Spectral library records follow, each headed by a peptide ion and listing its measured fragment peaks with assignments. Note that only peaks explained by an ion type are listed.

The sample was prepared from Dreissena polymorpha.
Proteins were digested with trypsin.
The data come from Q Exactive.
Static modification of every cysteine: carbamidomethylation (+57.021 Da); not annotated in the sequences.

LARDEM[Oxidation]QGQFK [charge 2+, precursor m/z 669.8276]
101.071 7 (imm(Q)); 102.055 5 (imm(E)); 120.081 26 (imm(F)); 129.102 60 (y1-H2O); 130.086 18 (y1-NH3);
147.113 33 (y1); 157.134 4 (a2); 185.127 4 (b2); 294.182 36 (y2); 341.233 3 (b3);
405.214 4 (y3-NH3); 456.256 4 (b4); 459.215 5 (b8 2+); 479.267 4 (y4); 637.827 100 (precursor-CH4SO 2+);
661.320 5 (precursor-NH3 2+); 732.334 6 (b6); 796.392 6 (b7-CH4SO); 853.420 10 (b8-CH4SO); 889.420 4 (a8);
917.415 17 (b8); 981.474 26 (b9-CH4SO); 1017.476 4 (a9); 1045.480 16 (b9); 1128.543 4 (b10-CH4SO)
Match confidence: 99%